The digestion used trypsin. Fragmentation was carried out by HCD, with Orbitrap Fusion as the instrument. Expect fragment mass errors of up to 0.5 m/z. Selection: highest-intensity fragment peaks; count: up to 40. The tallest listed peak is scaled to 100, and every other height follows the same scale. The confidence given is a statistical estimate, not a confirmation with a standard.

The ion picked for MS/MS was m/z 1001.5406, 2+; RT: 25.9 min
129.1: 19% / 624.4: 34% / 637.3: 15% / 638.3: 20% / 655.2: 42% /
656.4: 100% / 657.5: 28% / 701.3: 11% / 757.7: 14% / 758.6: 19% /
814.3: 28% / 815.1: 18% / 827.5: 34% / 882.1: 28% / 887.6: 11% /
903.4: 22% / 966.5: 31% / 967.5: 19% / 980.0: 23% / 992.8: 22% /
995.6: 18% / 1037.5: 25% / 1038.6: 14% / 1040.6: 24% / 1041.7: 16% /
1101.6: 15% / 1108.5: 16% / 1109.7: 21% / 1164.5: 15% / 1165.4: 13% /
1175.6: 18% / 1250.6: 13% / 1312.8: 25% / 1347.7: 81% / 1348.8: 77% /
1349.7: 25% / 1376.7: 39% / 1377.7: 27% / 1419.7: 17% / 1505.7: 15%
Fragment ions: {"b7-H2O": 637.3, "b7-NH3": 638.3, "b7": 655.2, "y19^2": 882.1, "y10": 966.5, "y10+i": 967.5, "prec-H2O^2": 992.8, "y11": 1037.5, "y11+i": 1038.6, "y12": 1108.5, "y14": 1250.6, "y15": 1347.7, "y15+i": 1348.8, "y17": 1505.7}
Peptide matches:
1. APAKESAPAAAAPAAQ(deam)PALAAR - 70%